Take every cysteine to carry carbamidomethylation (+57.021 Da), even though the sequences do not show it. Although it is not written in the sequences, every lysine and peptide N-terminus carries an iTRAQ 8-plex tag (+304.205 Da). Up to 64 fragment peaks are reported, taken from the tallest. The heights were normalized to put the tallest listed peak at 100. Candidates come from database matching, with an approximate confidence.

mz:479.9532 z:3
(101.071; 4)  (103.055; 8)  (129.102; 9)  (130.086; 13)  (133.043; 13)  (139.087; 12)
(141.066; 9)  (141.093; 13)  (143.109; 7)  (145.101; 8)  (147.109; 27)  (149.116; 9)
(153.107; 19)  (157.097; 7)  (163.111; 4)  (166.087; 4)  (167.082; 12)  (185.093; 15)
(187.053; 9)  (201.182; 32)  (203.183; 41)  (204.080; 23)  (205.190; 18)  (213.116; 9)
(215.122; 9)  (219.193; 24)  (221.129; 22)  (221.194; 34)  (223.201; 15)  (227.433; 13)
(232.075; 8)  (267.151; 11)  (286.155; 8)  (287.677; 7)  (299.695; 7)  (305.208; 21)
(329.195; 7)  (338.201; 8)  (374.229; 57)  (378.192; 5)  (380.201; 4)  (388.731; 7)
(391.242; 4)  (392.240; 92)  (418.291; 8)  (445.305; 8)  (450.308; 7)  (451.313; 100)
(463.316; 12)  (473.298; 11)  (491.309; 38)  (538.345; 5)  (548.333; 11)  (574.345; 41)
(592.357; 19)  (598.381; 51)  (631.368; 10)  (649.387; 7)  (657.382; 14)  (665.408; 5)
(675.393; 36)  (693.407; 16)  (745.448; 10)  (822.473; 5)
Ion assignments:
* 451.31 = y1 +K
* 598.38 = y2 +F
* 299.70 = y2(2+)
* 745.45 = y3 +F
* 392.24 = b1 +S
* 491.31 = b2 +V
* 592.36 = b3 +T
* 693.41 = b4 +T
* 473.30 = b2-H2O
* 574.35 = b3-H2O
* 675.39 = b4-H2O
* 463.32 = a2
* 665.41 = a4
* 305.21 = whole tag
Interpretation: SVTTFFK - secure, 99%
Molecular formula: C54[13C]14H108N14[15N]2O17 | Theoretical neutral mass: 1436.8489 Da | Error: -7.7 ppm | Intensity explained: 42% | Cleavages seen: 6 of 6 | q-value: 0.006 | Taxon: Capra hircus | Measured neutral mass: 1436.838 Da | Order not shown by the fragments: none

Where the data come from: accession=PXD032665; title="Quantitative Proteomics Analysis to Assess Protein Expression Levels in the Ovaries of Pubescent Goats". The specimen is from Capra hircus. Sample conditions: strain: Anhui white goat; material: ovary; itraq mix: prepubertal and pubertal ovaries. Cleaved with trypsin. Instrument | Q Exactive HF.